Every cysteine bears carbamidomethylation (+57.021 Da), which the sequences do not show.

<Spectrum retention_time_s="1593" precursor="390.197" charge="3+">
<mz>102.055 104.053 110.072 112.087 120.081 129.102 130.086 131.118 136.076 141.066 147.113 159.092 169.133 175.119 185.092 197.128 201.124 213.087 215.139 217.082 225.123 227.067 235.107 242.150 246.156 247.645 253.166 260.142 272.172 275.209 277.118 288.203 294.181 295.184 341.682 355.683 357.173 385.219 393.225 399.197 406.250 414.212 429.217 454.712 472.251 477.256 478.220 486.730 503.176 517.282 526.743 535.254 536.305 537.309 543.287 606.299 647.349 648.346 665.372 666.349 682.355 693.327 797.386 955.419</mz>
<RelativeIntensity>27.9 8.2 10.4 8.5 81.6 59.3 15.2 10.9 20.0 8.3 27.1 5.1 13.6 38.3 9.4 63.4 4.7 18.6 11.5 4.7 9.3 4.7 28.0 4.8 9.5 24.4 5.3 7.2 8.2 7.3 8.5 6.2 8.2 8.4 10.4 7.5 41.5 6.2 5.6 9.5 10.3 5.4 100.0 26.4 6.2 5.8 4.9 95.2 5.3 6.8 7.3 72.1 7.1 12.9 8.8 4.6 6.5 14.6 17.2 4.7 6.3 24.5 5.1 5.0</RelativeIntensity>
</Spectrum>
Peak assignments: 429.217 [y6^2+], 486.730 [y7^2+], 120.081 [F immonium], 535.254 [y8^2+], 197.128 [b2], 357.173 [y8^3+], 175.119 [y1], 235.107 [internal FS], 102.055 [E immonium], 693.327 [y5-NH3], 247.645 [y3^2+], 136.076 [Y immonium], 213.087 [internal PD], 169.133 [a2], 185.092 [internal PD-CO], 112.087 [R-NH3 immonium], 355.683 [y5^2+], 526.743 [y8-NH3^2+], 477.256 [y3-NH3], 955.419 [y7-NH3], 478.220 [y7-NH3^2+], 217.082 [internal SE], 606.299 [y4-NH3]
Putative IDs:
- VPDFSEYRR | 99%
Mods: none
Elemental formula: C52H77N15O16
Calculated mass: 1167.5673 Da
Share of listed intensity explained: 63%
Stretches of unproven order: S5-E6, Y7-R8

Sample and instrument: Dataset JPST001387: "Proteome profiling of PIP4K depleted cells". The sample was sourced from Homo sapiens. Recorded for this sample: strain: U2OS; material: cells. The protease used was trypsin. Source instrument: Q Exactive.